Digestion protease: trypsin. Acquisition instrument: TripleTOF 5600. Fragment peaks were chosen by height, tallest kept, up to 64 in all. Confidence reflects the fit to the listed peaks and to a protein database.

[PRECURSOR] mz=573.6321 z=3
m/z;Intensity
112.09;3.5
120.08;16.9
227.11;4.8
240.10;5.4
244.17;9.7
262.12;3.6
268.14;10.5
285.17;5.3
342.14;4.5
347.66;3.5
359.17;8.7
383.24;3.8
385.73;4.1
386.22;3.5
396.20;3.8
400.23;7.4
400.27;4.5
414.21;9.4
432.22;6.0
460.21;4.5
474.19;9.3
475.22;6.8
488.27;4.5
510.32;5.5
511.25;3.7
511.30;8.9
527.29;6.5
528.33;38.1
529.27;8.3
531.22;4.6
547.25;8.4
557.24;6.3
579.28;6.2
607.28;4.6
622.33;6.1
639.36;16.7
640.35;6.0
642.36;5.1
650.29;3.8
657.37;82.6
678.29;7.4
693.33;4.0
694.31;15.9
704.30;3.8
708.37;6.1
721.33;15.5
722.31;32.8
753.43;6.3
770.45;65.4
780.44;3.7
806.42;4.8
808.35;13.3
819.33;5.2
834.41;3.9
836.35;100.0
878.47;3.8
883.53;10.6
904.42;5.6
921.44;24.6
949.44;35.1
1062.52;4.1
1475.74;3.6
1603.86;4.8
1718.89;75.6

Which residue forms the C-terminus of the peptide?
K, lysine.

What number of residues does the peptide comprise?
It contains 14 residues.

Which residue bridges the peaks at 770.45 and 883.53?
Gap of 113.08 observed, consistent with residue mass 113.08 for leucine or isoleucine (L/I).

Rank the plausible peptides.
DSRDTFNLLEQRPK, 99%

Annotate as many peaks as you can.
112.09: immonium R-NH3
120.08: immonium F
244.17: y2
262.12: FN internal
285.17: QR internal
342.14: b3-NH3
359.17: b3
383.24: y3-NH3
385.73: y6++
396.20: EQR-H2O internal
400.27: y3
414.21: EQR internal
460.21: SRDT internal
474.19: b4
475.22: b8++
510.32: y4-H2O
511.30: y4-NH3
527.29: LEQR internal
528.33: y4
557.24: b5-H2O
639.36: y5-H2O
640.35: y5-NH3
657.37: y5
694.31: a6
704.30: b6-H2O
722.31: b6
753.43: y6-NH3
770.45: y6
808.35: a7
819.33: b7-NH3
836.35: b7
883.53: y7
921.44: a8
949.44: b8
1062.52: b9
1475.74: b12
1603.86: y13
1718.89: precursor

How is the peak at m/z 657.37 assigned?
m/z 657.37 is identified as y5, representing the last 5 residues (EQRPK), charge 1+.